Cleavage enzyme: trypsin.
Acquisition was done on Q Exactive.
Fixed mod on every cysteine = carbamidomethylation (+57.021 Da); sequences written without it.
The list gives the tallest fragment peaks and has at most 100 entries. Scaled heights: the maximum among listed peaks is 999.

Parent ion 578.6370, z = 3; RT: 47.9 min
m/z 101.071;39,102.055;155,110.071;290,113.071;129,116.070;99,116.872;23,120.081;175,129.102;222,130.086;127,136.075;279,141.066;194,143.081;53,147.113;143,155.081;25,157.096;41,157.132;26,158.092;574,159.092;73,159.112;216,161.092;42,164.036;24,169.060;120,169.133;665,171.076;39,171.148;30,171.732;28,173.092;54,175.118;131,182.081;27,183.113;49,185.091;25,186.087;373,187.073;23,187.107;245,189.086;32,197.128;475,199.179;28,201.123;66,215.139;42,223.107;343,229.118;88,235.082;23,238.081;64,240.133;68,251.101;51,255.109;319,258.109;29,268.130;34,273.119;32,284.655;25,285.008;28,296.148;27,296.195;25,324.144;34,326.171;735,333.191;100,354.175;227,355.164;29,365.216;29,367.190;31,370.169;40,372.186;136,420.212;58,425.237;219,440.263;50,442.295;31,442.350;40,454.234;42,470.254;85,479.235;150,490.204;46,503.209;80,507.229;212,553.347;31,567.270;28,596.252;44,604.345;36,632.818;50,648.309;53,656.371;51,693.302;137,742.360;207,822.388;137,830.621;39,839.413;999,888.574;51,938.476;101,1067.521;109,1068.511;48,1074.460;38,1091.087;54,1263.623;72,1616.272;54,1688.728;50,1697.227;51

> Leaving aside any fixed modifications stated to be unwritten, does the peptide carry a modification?
No, nothing to report.

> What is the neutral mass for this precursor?
Subtract 1.00728 from the m/z and multiply the result by 3: 1732.889 Da.

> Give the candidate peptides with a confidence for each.
NASVVPVEVPSANHWK, probability 0.99

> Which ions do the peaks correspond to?
y7 at 839.413, PVE internal at 326.171, a2 at 158.092, b2 at 186.087, b3-H2O at 255.109, Imm-H at 110.071, b4-H2O at 354.175, y1-H2O at 129.102, VPVE internal at 425.237, PSANH internal at 507.229, y6 at 742.360, Imm-E at 102.055, y1 at 147.113, y7-NH3 at 822.388, b4 at 372.186, y1-NH3 at 130.086, b2-NH3 at 169.060, y9 at 1067.521, y8 at 938.476, y2 at 333.191, y3 at 470.254, Imm-W at 159.092, y7(2+) at 420.212, b5-NH3 at 454.234, PSAN internal at 370.169, b3 at 273.119, b4-NH3 at 355.164, y4-NH3 at 567.270, VVP internal at 296.195

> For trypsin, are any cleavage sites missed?
None.

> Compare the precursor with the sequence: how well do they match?
The m/z should be 578.6372 in theory, so the error is -0.3 ppm.

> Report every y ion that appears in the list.
y1, y2, y3, y6, y7, y8 and y9.

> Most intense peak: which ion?
m/z 839.413 is due to y7, that is, the last 7 residues (PSANHWK), charge 1+.